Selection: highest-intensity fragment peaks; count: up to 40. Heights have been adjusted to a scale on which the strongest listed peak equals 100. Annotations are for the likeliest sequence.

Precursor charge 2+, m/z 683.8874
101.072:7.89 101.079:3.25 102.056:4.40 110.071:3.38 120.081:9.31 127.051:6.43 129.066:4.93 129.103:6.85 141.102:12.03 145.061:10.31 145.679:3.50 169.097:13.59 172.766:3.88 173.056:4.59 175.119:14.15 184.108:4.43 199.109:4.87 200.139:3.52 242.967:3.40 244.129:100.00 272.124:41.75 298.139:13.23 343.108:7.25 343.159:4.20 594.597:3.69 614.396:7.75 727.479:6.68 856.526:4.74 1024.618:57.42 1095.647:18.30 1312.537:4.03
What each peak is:
101.072: int GA-CO
102.056: imm. E
129.066: int GA
141.102: int AP-CO
145.061: a1
169.097: int AP
173.056: b1
175.119: y1
244.129: a2
272.124: b2
298.139: int PAE
343.159: b3
614.396: y6
727.479: y7
856.526: y8
1024.618: y10
1095.647: y11
Peptide: [Carbamidomethyl]-DVAPAELGALVVR, 0.75; or D[Carbamidomethyl]VAPAELGALVVR, 0.10
From protein: Beta-ketothiolase BktB (bktB, Q0KBP1)
Organism: Cupriavidus necator

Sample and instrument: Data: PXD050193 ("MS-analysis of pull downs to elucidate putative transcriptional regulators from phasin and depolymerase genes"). Sample species: Cupriavidus necator H16. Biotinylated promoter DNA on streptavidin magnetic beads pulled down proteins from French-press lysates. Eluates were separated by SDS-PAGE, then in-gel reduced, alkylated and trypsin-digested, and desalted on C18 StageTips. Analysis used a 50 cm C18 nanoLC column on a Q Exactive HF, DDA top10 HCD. Conditions of this sample: strain: Re2058/pCB113 (derived from H16); material: promoter pull-down eluate from crude protein extract; medium: mineral salts medium with canola oil and urea; treatment: promoter DNA pull-down. The protein sample was treated with trypsin for digestion. The mass spectrometer used for acquisition was Q Exactive HF. Where isotope peaks gave a fragment's charge, it was converted to its singly charged m/z.